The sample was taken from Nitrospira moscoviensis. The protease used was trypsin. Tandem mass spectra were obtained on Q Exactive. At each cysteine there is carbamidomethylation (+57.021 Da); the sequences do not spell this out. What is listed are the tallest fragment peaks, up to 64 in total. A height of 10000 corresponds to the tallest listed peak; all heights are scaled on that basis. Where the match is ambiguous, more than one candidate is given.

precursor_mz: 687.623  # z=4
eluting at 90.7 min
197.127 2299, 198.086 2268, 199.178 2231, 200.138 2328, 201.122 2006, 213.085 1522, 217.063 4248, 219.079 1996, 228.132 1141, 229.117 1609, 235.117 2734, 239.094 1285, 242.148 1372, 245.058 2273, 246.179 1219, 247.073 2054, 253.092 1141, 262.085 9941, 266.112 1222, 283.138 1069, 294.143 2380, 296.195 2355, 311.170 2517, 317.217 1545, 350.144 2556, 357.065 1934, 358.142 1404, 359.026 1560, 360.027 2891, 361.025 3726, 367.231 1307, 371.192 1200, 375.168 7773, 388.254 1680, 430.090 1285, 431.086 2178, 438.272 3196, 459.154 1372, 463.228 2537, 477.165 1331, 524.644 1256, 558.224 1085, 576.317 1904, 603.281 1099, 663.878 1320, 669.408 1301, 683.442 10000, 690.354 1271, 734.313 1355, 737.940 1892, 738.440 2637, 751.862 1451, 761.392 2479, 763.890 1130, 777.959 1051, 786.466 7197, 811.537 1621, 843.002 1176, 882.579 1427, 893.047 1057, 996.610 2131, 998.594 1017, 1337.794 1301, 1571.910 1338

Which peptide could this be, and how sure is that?
#1 M[+15.9949]NLLDMETVLPHDLINAKPVVAAVK 99%

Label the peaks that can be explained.
246.179 y2, 317.217 y3, 388.254 y4, 683.442 y7, 811.537 y8, 882.579 y9, 996.610 y10, 1337.794 y13, 669.408 y13 2+, 737.940 y14 2+, 1571.910 y15, 786.466 y15 2+, 524.644 y15 3+, 843.002 y16 2+, 262.085 b2, 375.168 b3, 603.281 b5, 734.313 b6, 777.959 y15-NH3 2+, 998.594 y19-H2O 2+, 198.086 b2-CH4SO, 245.058 b2-NH3, 311.170 b3-CH4SO, 358.142 b3-NH3, 197.127 PV internal, 200.138 AK internal, 201.122 TV internal, 219.079 DM-CO internal, 228.132 NL internal, 229.117 LD internal, 235.117 PH internal, 242.148 VAA internal, 247.073 DM internal, 253.092 HD internal, 296.195 PVV internal, 350.144 PHD internal, 367.231 PVVA internal, 438.272 PVVAA internal, 463.228 LPHD internal, 477.165 DMET internal, 690.354 PHDLIN internal, 738.440 y14 2+ M+1

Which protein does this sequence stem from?
DNA-directed RNA polymerase subunit beta (rpoB, A0A0K2GAJ6), residues 486 to 510.

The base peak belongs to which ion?
Assignment for m/z 683.442: y7, i.e. the last 7 residues (PVVAAVK), charge 1+.

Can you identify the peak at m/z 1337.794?
m/z 1337.794: y13, the last 13 residues (DLINAKPVVAAVK), charge 1+.